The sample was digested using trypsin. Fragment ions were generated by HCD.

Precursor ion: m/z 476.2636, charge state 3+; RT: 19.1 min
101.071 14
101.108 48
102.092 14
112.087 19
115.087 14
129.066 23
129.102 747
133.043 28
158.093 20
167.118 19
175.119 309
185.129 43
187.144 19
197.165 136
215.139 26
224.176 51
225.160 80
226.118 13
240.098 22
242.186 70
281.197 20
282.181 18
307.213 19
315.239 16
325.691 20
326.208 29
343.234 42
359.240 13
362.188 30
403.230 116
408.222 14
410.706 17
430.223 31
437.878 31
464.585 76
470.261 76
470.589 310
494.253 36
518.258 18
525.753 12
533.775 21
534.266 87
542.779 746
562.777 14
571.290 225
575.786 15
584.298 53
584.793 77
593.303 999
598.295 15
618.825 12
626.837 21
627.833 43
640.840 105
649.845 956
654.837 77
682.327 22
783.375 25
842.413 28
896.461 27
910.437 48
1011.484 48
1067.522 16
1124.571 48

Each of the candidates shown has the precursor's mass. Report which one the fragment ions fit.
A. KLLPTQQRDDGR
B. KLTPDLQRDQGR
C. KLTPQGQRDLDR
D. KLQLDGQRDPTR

Option C. Matched ions (b and y): 5 for A, 8 for B, 11 for C and 5 for D.

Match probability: 0.99
Matched peaks:
ion	m/z
Imm-Q	101.071
a(1)	101.108
Imm-R-NH3	112.087
y(1)-NH3	158.093
y(1)	175.119
int(LT-CO)	187.144
int(LT)	215.139
b(2)-H2O	224.176
b(2)-NH3	225.160
int(PQ)	226.118
b(2)	242.186
a(3)	315.239
b(3)-NH3	326.208
b(3)	343.234
y(9)(3+)	362.188
y(3)	403.230
y(7)(2+)	430.223
prec-H2O(3+)	470.261
prec-NH3(3+)	470.589
y(8)(2+)	494.253
y(4)	518.258
y(9)-H2O(2+)	533.775
y(9)-NH3(2+)	534.266
y(9)(2+)	542.779
y(10)-H2O(2+)	584.298
y(10)-NH3(2+)	584.793
y(10)(2+)	593.303
b(11)(2+)	626.837
y(11)-H2O(2+)	640.840
y(11)(2+)	649.845
int(PQGQRD)	682.327
y(7)-NH3	842.413
y(9)-NH3	1067.522